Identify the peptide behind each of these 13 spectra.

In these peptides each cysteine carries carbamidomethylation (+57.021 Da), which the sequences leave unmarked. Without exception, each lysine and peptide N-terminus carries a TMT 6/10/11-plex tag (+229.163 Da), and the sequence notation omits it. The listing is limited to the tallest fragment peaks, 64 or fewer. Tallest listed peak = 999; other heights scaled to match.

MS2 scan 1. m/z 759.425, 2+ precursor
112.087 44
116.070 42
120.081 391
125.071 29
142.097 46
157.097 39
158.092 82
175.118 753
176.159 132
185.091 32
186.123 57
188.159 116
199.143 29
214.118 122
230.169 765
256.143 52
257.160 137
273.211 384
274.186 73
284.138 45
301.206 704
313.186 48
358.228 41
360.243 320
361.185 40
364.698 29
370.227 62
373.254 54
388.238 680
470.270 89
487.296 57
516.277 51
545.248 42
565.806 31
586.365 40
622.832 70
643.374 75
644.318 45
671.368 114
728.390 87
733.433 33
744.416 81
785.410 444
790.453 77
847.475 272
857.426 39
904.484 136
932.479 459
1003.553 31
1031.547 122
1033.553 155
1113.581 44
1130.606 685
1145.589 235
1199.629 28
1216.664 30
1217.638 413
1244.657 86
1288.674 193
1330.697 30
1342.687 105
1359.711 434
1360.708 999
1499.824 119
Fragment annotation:
imm(R-NH3) 112.087
imm(F) 120.081
internal-SP-CO 157.097
y1-NH3+ 158.092
y1+ 175.118
internal-SP 185.091
internal-VN-CO 186.123
internal-VV 199.143
internal-VN 214.118
cleaved tag 230.169
internal-PW-CO 256.143
y2-NH3+ 257.160
a1+ 273.211
y2+ 274.186
internal-PW 284.138
b1+ 301.206
internal-VNV 313.186
a2+ 360.243
internal-FVN 361.185
b2-H2O+ 370.227
y3+ 373.254
b2+ 388.238
y4-NH3+ 470.270
y4+ 487.296
internal-PWGGF 545.248
y10++ 565.806
y5+ 586.365
a4+ 643.374
internal-PWGGFV 644.318
b4+ 671.368
b5+ 728.390
y6+ 733.433
b6+ 785.410
y7+ 790.453
y8+ 847.475
a7+ 904.484
b7+ 932.479
a8+ 1003.553
b8+ 1031.547
y9+ 1033.553
y10-NH3+ 1113.581
y10+ 1130.606
b9+ 1145.589
y11-H2O+ 1199.629
a10+ 1216.664
y11+ 1217.638
b10+ 1244.657
Candidates, best first:
- ASPWGGFVNVVR | 99%
Explained intensity: 77%; Bond coverage: 11 of 11; Neutral mass: 1516.835 Da

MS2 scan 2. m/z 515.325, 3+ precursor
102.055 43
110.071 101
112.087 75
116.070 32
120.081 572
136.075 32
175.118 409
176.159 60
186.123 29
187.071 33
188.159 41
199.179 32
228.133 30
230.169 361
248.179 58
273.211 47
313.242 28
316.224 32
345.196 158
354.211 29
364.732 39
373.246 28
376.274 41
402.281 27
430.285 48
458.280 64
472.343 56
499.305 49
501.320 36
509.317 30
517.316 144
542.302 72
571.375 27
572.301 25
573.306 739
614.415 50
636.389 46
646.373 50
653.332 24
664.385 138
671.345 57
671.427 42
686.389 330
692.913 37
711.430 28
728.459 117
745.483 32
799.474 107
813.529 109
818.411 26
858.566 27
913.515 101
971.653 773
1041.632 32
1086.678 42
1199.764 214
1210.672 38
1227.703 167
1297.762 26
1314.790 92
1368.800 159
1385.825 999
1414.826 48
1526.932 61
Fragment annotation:
imm(R-NH3) 112.087
y1+ 175.118
internal-LN 228.133
cleaved tag 230.169
y3++ 316.224
b1+ 345.196
y4-NH3++ 364.732
y4++ 373.246
a2+ 430.285
b2+ 458.280
parent-H2O+++ 509.317
internal-NVK 571.375
b3+ 573.306
y3-NH3+ 614.415
b4+ 686.389
y4-NH3+ 728.459
y4+ 745.483
b5+ 799.474
y5+ 858.566
b6+ 913.515
y6+ 971.653
y7+ 1086.678
y8+ 1199.764
Candidates, best first:
- DLDLLNVKR | 99%
Explained intensity: 50%; Bond coverage: 7 of 8; Neutral mass: 1542.953 Da

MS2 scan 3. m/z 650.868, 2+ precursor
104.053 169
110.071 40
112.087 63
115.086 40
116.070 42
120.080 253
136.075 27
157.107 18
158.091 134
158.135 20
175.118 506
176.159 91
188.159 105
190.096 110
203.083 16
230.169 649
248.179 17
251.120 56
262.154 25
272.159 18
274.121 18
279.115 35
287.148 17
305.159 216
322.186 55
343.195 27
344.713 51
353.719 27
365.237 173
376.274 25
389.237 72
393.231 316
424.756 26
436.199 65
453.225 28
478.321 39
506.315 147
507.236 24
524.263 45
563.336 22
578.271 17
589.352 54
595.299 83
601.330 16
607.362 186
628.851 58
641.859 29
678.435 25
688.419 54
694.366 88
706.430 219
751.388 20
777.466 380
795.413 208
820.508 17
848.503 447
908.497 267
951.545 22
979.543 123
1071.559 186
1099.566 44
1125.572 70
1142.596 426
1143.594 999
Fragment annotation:
imm(M) 104.053
imm(R-NH3) 112.087
imm(F) 120.080
imm(Y) 136.075
y1-H2O+ 157.107
y1-NH3+ 158.091
y1+ 175.118
internal-AM 203.083
cleaved tag 230.169
internal-MF-CO 251.120
internal-TVA 272.159
internal-AAM 274.121
internal-MF 279.115
y2-NH3+ 305.159
y2+ 322.186
internal-TVAA 343.195
a1+ 365.237
b1+ 393.231
y3-NH3+ 436.199
y3+ 453.225
a2+ 478.321
b2+ 506.315
y4-NH3+ 507.236
y4+ 524.263
y5-NH3+ 578.271
b3-H2O+ 589.352
y5+ 595.299
b3+ 607.362
parent-H2O++ 641.859
a4+ 678.435
b4-H2O+ 688.419
y6+ 694.366
b4+ 706.430
b5+ 777.466
y7+ 795.413
a6+ 820.508
b6+ 848.503
y8+ 908.497
a7+ 951.545
b7+ 979.543
Candidates, best first:
- YLTVAAMFR | 99%
Explained intensity: 68%; Bond coverage: 8 of 8; Neutral mass: 1299.721 Da

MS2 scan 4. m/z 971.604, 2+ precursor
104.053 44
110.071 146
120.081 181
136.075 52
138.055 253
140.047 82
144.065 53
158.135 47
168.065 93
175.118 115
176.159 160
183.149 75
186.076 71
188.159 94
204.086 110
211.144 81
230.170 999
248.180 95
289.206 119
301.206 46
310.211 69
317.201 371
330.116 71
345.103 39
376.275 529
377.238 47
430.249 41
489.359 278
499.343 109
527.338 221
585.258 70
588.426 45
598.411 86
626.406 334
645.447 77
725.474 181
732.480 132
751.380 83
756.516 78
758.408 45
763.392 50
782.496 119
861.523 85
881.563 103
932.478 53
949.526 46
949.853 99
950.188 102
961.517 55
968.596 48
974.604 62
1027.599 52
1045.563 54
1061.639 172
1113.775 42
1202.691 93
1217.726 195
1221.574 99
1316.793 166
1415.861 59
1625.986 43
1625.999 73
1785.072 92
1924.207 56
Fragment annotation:
internal-PI-CO 183.149
internal-PI 211.144
cleaved tag 230.170
a1+ 289.206
internal-PIV 310.211
b1+ 317.201
y1+ 376.275
y2+ 489.359
a3+ 499.343
b3+ 527.338
y3+ 588.426
a4+ 598.411
b4+ 626.406
y4+ 645.447
b5+ 725.474
y5+ 732.480
b6+ 782.496
y6+ 861.523
b7+ 881.563
b8+ 968.596
y7+ 974.604
y8+ 1061.639
y10+ 1217.726
y11+ 1316.793
y12+ 1415.861
y14+ 1625.999
Candidates, best first:
- SPIVVGVSIESGVLK | 99%
Explained intensity: 61%; Bond coverage: 13 of 14; Neutral mass: 1941.193 Da

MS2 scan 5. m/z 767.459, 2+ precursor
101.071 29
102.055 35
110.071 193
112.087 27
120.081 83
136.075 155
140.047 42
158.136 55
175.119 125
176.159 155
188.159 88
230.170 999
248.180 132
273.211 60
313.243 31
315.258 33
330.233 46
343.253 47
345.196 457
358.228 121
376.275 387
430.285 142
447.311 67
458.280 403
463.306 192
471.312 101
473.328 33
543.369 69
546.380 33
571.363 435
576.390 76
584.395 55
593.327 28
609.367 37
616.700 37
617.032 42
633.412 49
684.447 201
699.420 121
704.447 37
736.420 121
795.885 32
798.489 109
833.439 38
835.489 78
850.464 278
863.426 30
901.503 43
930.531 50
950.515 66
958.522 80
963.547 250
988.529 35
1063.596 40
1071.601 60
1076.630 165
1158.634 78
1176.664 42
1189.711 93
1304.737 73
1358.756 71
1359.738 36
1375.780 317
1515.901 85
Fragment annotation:
cleaved tag 230.170
b1+ 345.196
y1+ 376.275
a2+ 430.285
b2+ 458.280
y2+ 463.306
a3+ 543.369
b3+ 571.363
y3+ 576.390
b4+ 684.447
y4+ 736.420
b5+ 798.489
y5-NH3+ 833.439
y5+ 850.464
a6+ 930.531
b6+ 958.522
y6+ 963.547
b7+ 1071.601
y7+ 1076.630
b8+ 1158.634
y8+ 1189.711
Candidates, best first:
- DIIINCLSK | 99%
Explained intensity: 61%; Bond coverage: 8 of 8; Neutral mass: 1532.903 Da

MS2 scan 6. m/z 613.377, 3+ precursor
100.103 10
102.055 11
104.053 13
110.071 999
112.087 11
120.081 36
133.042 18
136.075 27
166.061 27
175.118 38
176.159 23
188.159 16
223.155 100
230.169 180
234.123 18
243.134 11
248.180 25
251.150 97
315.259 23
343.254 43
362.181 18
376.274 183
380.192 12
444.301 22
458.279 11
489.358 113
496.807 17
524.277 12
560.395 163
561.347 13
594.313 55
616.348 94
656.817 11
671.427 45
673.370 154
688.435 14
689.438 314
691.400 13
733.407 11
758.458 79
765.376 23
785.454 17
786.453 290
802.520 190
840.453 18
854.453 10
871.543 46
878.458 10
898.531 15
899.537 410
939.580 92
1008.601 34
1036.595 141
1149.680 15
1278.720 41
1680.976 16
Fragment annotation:
imm(E) 102.055
imm(H) 110.071
internal-LH-CO 223.155
cleaved tag 230.169
internal-IE 243.134
internal-LH 251.150
a1+ 315.259
b1+ 343.254
internal-HIE-H2O 362.181
y1+ 376.274
internal-HIE 380.192
b2+ 444.301
y2+ 489.358
y3+ 560.395
b4+ 616.348
y4-H2O+ 671.427
b5+ 673.370
y4+ 689.438
a6+ 758.458
b6+ 786.453
y5+ 802.520
a7+ 871.543
b7+ 899.537
y6+ 939.580
a8+ 1008.601
b8+ 1036.595
b9+ 1149.680
b10+ 1278.720
Candidates, best first:
- ITGDGLLHIEALK | 99%
Explained intensity: 88%; Bond coverage: 11 of 12; Neutral mass: 1837.109 Da

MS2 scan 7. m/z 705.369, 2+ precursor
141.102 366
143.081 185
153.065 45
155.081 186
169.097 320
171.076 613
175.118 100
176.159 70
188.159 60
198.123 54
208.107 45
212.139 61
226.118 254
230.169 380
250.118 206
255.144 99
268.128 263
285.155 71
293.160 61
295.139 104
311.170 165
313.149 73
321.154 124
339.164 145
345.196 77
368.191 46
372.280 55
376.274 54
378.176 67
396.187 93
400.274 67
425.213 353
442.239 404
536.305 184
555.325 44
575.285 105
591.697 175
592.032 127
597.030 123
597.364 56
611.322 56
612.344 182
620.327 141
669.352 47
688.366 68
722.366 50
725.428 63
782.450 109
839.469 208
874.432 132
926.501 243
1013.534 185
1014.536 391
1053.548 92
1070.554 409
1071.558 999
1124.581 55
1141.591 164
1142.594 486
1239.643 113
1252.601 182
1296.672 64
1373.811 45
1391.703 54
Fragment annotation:
cleaved tag 230.169
b1+ 345.196
y1+ 376.274
y2+ 536.305
b3+ 575.285
b4+ 688.366
y4+ 722.366
b6+ 874.432
Candidates, best first:
- DTEIADCK | 90%
Explained intensity: 10%; Bond coverage: 5 of 7; Neutral mass: 1408.723 Da

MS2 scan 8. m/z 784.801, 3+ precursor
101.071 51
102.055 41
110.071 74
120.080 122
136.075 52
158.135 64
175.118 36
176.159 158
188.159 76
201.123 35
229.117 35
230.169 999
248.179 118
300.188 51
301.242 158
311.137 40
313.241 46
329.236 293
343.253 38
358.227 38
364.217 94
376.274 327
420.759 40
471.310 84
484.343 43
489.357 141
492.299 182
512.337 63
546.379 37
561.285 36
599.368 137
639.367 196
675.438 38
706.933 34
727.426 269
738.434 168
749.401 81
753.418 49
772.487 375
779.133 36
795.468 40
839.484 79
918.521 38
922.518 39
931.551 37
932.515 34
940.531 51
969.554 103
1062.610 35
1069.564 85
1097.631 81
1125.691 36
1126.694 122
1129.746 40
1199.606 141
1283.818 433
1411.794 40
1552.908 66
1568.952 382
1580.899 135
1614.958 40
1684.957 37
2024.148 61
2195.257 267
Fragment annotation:
imm(E) 102.055
imm(F) 120.080
imm(Y) 136.075
internal-VT 201.123
cleaved tag 230.169
a1+ 301.242
internal-YF 311.137
b1+ 329.236
y1+ 376.274
y2+ 489.357
b2+ 492.299
internal-PGK 512.337
b3+ 639.367
y3+ 675.438
y8++ 706.933
b4+ 738.434
y4+ 772.487
internal-PGKPW 795.468
b5+ 839.484
b6-H2O+ 922.518
b12++ 932.515
b6+ 940.531
b7+ 1069.564
y5+ 1129.746
y7+ 1283.818
a10+ 1552.908
b10+ 1580.899
y10+ 1614.958
y13+ 2024.148
Candidates, best first:
- VYFVTTEPGKPWIK | 99%
Explained intensity: 59%; Bond coverage: 12 of 13; Neutral mass: 2351.381 Da

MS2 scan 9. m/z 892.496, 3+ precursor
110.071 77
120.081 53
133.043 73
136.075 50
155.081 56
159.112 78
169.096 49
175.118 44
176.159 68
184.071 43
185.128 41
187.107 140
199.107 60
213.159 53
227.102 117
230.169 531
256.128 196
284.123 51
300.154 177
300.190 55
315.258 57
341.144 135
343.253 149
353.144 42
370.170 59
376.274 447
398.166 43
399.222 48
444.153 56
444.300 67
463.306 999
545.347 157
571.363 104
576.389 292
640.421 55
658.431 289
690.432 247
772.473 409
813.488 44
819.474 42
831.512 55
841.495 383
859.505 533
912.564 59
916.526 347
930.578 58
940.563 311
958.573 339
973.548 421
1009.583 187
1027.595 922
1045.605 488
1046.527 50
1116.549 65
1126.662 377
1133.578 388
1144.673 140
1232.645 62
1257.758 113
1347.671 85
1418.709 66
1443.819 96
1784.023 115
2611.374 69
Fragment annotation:
imm(C(cam)) 133.043
internal-GP 155.081
internal-SV-CO 159.112
internal-SV-H2O 169.096
internal-LA 185.128
internal-SV 187.107
internal-PE-CO 199.107
internal-VL 213.159
internal-PE 227.102
cleaved tag 230.169
internal-GPE 284.123
internal-LAD 300.154
internal-SVL 300.190
a1+ 315.258
internal-PEN 341.144
b1+ 343.253
y1+ 376.274
internal-GPEN 398.166
internal-VLAD 399.222
internal-CGPE 444.153
b2+ 444.300
y2+ 463.306
b3+ 545.347
y3+ 576.389
b4-H2O+ 640.421
b4+ 658.431
y4+ 690.432
b5+ 772.473
y5+ 819.474
a6+ 831.512
b6-H2O+ 841.495
b6+ 859.505
y6+ 916.526
a7+ 930.578
b7-H2O+ 940.563
b7+ 958.573
y7+ 973.548
b8-H2O+ 1027.595
b8+ 1045.605
y8-NH3+ 1116.549
b9-H2O+ 1126.662
y8+ 1133.578
b9+ 1144.673
y9+ 1232.645
b10+ 1257.758
y10+ 1347.671
y11+ 1418.709
b12+ 1443.819
Candidates, best first:
- LTTLNSVSVLADVCGPENISK | 99%
Explained intensity: 89%; Bond coverage: 20 of 20; Neutral mass: 2674.466 Da

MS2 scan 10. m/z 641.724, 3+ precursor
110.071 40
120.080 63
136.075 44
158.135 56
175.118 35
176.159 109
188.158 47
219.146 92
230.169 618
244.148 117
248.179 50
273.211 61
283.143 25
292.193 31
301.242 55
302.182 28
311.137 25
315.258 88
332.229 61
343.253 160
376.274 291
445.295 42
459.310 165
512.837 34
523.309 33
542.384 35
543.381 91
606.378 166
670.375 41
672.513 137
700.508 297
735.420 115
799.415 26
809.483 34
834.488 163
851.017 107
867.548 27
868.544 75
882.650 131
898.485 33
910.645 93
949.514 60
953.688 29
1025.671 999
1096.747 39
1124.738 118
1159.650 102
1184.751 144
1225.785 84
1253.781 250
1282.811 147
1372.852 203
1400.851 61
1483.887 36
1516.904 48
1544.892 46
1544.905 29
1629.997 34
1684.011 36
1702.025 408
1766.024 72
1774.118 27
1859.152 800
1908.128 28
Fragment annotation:
imm(F) 120.080
cleaved tag 230.169
a1+ 315.258
b1+ 343.253
y1+ 376.274
y2-CH4SO+ 459.310
y2+ 523.309
y3-CH4SO+ 606.378
y3+ 670.375
a2+ 672.513
b2+ 700.508
y4-CH4SO+ 735.420
y4+ 799.415
y5-CH4SO+ 834.488
a4+ 882.650
y5+ 898.485
b4+ 910.645
y6-CH4SO+ 949.514
b5+ 1025.671
a6+ 1096.747
b6+ 1124.738
y8-CH4SO+ 1159.650
a7+ 1225.785
b7+ 1253.781
a8+ 1372.852
b8+ 1400.851
b9-CH4SO+ 1483.887
y9-CH4SO+ 1516.904
Candidates, best first:
- LKPIDVEFM(+15.99)K | 99%
Explained intensity: 60%; Bond coverage: 8 of 9; Neutral mass: 1922.150 Da

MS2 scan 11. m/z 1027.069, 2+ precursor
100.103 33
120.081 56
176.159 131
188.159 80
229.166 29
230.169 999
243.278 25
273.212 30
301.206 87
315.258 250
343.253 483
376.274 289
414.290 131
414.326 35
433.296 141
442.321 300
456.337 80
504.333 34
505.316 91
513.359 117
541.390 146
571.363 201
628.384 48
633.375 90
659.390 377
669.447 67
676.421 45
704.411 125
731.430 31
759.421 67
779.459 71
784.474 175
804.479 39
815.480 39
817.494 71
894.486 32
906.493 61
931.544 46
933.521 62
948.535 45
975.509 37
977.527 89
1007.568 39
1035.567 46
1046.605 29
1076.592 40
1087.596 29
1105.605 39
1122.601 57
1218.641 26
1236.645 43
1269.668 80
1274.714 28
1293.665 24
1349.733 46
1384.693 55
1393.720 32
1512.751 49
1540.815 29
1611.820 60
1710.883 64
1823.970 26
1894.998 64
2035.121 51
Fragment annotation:
imm(F) 120.081
cleaved tag 230.169
a1+ 315.258
b1+ 343.253
y1+ 376.274
a2+ 414.326
b2+ 442.321
y2+ 505.316
b3+ 541.390
y3+ 633.375
b4+ 669.447
y4+ 704.411
b5+ 784.474
y5+ 817.494
b6+ 931.544
y6+ 948.535
y7+ 1035.567
b8-H2O+ 1087.596
b8+ 1105.605
y8+ 1122.601
b9-H2O+ 1218.641
b9+ 1236.645
y9+ 1269.668
b10+ 1349.733
y10+ 1384.693
y11+ 1512.751
y12+ 1611.820
y13+ 1710.883
Candidates, best first:
- IVVQDFSSMLAQEK | 90%
Explained intensity: 61%; Bond coverage: 13 of 13; Neutral mass: 2052.123 Da

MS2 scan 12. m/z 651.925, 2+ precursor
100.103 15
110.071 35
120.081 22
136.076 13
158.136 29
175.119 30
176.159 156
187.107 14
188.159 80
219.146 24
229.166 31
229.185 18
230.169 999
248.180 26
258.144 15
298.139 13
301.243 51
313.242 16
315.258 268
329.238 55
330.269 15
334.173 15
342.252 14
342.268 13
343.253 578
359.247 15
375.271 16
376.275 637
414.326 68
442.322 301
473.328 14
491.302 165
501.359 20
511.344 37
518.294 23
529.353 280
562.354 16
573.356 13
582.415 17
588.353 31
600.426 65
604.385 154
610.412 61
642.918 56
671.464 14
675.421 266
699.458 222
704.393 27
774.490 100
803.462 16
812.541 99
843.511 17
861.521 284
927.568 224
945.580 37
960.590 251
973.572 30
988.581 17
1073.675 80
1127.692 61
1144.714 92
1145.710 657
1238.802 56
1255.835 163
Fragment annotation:
internal-VS 187.107
cleaved tag 230.169
internal-SVA 258.144
a1+ 315.258
b1+ 343.253
y1-NH3+ 359.247
y1+ 376.275
a2+ 414.326
b2+ 442.322
y2+ 491.302
a3+ 501.359
b3-H2O+ 511.344
b3+ 529.353
y3+ 604.385
b4-H2O+ 610.412
parent-H2O++ 642.918
a5+ 671.464
y4+ 675.421
b5+ 699.458
y5+ 774.490
b6+ 812.541
y6-H2O+ 843.511
y6+ 861.521
b7+ 927.568
y7+ 960.590
Candidates, best first:
- LVSVALDK | 99%
Explained intensity: 71%; Bond coverage: 7 of 7; Neutral mass: 1301.835 Da

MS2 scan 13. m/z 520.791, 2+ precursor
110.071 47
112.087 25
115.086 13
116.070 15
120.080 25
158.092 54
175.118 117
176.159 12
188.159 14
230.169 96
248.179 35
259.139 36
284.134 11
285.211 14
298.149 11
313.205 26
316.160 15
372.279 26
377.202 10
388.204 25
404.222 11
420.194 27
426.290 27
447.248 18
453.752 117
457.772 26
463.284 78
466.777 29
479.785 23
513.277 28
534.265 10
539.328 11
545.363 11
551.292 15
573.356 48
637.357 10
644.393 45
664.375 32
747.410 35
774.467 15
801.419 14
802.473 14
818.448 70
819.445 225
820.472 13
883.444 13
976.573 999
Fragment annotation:
imm(R-NH3) 112.087
imm(F) 120.080
y1-NH3+ 158.092
y1+ 175.118
cleaved tag 230.169
y2-NH3+ 259.139
y3-NH3+ 316.160
b1+ 377.202
y4+ 404.222
b2-CH4SO+ 426.290
y5-NH3+ 534.265
y5+ 551.292
b3-CH4SO+ 573.356
b3+ 637.357
b4-CH4SO+ 644.393
y6+ 664.375
b5-H2O+ 747.410
Candidates, best first:
- M(+15.99)LFAGTR | 90%
Explained intensity: 24%; Bond coverage: 4 of 6; Neutral mass: 1039.567 Da

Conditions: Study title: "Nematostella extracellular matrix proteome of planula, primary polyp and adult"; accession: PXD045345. Sampled organism(s): Nematostella vectensis. The study defines the extracellular matrix proteome (matrisome) of the sea anemone Nematostella vectensis and how it changes across life stages. Decellularized mesoglea from planula larvae (3 dpf), primary polyps (10 dpf) and adults was analysed in biological triplicates by TMT9plex quantitative proteomics with high pH fractionation. The enzyme used for digestion was trypsin. Data were collected on Q Exactive.